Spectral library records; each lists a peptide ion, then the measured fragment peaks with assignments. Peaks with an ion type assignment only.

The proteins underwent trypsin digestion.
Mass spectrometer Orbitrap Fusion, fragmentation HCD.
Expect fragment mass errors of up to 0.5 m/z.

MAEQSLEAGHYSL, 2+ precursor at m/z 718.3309
136.06 39 imm Y
175.12 100 a2
201.11 44 y2-H2O
203.08 88 b2
332.16 48 b3
460.30 27 b4
519.30 40 y4
558.33 27 y5-H2O
576.41 67 y5
647.30 68 y6
648.37 33 y6 isotope
758.37 56 y7-H2O
776.52 48 y7
889.50 50 y8
976.54 73 y9
977.57 56 y9 isotope
1087.53 43 y10-NH3
1104.54 29 y10
Conf.: 99%

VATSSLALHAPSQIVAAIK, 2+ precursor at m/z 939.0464
130.16 27 y1-NH3
147.10 35 y1
260.16 20 y2
272.13 18 b3
331.28 27 y3
402.33 26 y4
446.26 15 b5
501.39 22 y5
531.37 22 a6
612.32 16 b7-H2O
630.44 19 b7
632.49 44 b13++
689.11 54 b14++
715.48 18 a8
724.59 44 y7-H2O
743.50 25 b8
760.27 22 y15++
774.12 23 b16++
809.67 23 b17++
880.60 53 b9
881.58 27 b9 isotope
889.75 24 y18++
926.65 85 y9
927.61 38 y9 isotope
930.50 50 precursor-H2O++
933.53 17 b10-H2O
951.57 47 b10
952.56 18 b10 isotope
997.69 86 y10
998.69 36 y10 isotope
1134.80 100 y11
1247.90 17 y12
Conf.: 99%